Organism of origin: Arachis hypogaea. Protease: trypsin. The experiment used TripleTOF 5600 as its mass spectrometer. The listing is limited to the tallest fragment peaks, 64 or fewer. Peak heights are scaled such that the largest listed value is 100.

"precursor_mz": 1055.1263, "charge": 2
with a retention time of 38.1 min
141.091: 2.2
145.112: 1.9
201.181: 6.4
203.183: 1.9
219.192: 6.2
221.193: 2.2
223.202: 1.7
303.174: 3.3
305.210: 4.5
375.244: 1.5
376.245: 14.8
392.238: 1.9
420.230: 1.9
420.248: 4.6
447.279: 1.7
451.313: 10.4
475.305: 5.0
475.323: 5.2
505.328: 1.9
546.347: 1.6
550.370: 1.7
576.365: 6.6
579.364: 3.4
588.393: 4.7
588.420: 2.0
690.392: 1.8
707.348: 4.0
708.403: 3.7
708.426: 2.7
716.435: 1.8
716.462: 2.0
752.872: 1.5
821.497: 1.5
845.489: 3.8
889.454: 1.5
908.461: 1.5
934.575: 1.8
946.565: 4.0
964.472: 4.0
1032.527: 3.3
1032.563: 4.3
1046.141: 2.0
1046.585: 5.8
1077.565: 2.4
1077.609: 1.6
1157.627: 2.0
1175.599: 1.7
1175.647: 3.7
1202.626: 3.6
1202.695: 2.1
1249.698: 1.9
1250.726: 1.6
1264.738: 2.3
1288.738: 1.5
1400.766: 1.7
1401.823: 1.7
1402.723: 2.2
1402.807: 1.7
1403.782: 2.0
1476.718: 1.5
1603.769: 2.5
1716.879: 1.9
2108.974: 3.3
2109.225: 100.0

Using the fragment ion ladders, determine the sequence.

The precursor at m/z 1055.1263 with charge 2+ has a neutral mass of 2108.238 Da.

From a start of water plus a proton (19.018), the y ions read from the C-terminal end:
y1 451.313: +432.295 = K(+304.21)
y3 708.426: +257.113 = possibly A + W, or E + Q
y4 821.497: +113.071 = L/I
y5 934.575: +113.078 = L/I
y 1264.738: +330.163 = residues left unassigned
Step from the last y ion to MH+: 844.51 = residues left unassigned

We read the b series from the N-terminus, starting from a proton (1.007):
b1 376.245: +375.238 = A with the terminal +304.21
b2 475.323: +99.078 = V
b3 588.393: +113.070 = L/I
b4 716.462: +128.069 = Q
b5 845.489: +129.027 = E
b 1175.647: +330.158 = residues left unassigned
b 1288.738: +113.091 = L/I
b 1401.823: +113.085 = L/I
MH+ minus water minus the last b ion: 689.41 = residues left unassigned

What the steps support is [iTRAQ8plex]-AVLQE<gap 330.158>LL<gap 257.113>K[iTRAQ8plex]; they leave the rest open. Any L could be I.

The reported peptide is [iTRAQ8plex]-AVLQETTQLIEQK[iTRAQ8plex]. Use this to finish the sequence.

The gap of 330.158 is TTQ, calculated 330.154.
The gap of 257.113 is EQ, calculated 257.101.
Whole peptide: calculated 2108.230 Da, measured 2108.238.

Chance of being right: 99%
Peak assignments: {"305.210": "cleaved tag", "376.245": "b1", "451.313": "y1", "475.323": "b2", "588.393": "b3", "708.426": "y3", "716.462": "b4", "821.497": "y4", "845.489": "b5", "934.575": "y5", "946.565": "b6", "1157.627": "b8-18", "1175.647": "b8", "1264.738": "y8", "1288.738": "b9", "1401.823": "b10", "2109.225": "p"}